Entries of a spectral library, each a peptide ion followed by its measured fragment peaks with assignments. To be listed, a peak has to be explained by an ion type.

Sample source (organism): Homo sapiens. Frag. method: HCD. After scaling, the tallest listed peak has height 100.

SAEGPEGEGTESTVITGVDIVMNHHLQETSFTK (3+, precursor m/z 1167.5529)
248.160 : 10 y2,
266.112 : 16 int. EGP-H2O,
284.123 : 49 int. EGP,
395.228 : 10 y3,
413.164 : 26 int. EGPE,
470.188 : 18 int. PEGEG,
553.220 : 30 b6-H2O,
571.234 : 20 b6,
583.306 : 23 y5,
610.240 : 23 b7-H2O,
739.280 : 33 b8-H2O,
757.300 : 41 b8,
840.409 : 20 y7,
953.492 : 23 y8,
978.487 : 20 y17²⁺,
978.987 : 35 y17²⁺ M+1,
1029.012 : 40 y18²⁺,
1071.849 : 61 y30³⁺,
1085.549 : 37 y19²⁺,
1086.052 : 69 y19²⁺ M+1,
1090.553 : 31 y9,
1135.081 : 18 y20²⁺,
1161.878 : 25 parent-NH3³⁺,
1185.597 : 34 y21²⁺,
1227.597 : 24 y10,
1229.128 : 40 y22²⁺,
1293.666 : 30 y23²⁺,
1344.167 : 22 y24²⁺,
1363.661 : 27 y25-H2O²⁺,
1372.684 : 100 y25²⁺,
1437.194 : 18 y26²⁺,
1456.703 : 17 y27-H2O²⁺,
1465.704 : 80 y27²⁺,
1472.678 : 33 y12,
1571.741 : 27 y13,
1578.755 : 17 y29²⁺,
1684.827 : 16 y14,
1799.863 : 16 y15
Certainty: confident